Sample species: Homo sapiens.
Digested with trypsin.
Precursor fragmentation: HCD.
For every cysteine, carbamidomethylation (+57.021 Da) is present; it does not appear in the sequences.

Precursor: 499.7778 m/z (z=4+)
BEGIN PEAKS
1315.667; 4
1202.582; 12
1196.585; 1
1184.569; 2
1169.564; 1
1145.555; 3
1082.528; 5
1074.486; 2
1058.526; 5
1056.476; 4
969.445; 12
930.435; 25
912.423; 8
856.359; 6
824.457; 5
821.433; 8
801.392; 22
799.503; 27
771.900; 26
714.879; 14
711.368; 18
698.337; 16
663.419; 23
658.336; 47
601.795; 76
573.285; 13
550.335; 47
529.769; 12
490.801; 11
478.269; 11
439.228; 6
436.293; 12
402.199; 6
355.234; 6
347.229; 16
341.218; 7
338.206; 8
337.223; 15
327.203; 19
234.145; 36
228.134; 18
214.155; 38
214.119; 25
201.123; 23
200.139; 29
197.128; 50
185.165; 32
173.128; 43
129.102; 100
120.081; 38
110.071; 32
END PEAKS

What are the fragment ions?
234.145 y2, 347.229 y3, 478.269 y4, 801.392 y7, 930.435 y8, 1058.526 y9, 529.769 y9^2+, 1145.555 y10, 573.285 y10^2+, 1202.582 y11, 601.795 y11^2+, 1315.667 y12, 658.336 y12^2+, 439.228 y12^3+, 714.879 y13^2+, 771.900 y14^2+, 821.433 y15^2+, 355.234 b3, 129.102 y1-H2O, 912.423 y8-H2O, 1184.569 y11-H2O, 337.223 b3-H2O, 338.206 b3-NH3, 436.293 b4-H2O, 550.335 b5-H2O, 663.419 b6-H2O, 214.155 a2, 173.128 int LS-CO, 200.139 int NL-CO, 201.123 int LS, 214.119 int VN, 228.134 int NL, 327.203 int IVN, 341.218 int NLL, 402.199 int GSKE, 110.071 H immonium

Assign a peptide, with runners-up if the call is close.
QIIVNLLGSKEGEHMLSK, probability 99%

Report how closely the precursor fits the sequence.
m/z calculated: 499.7779. Resulting error: -0.1 ppm.

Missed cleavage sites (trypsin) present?
The chain stayed uncut after K10, which makes 1.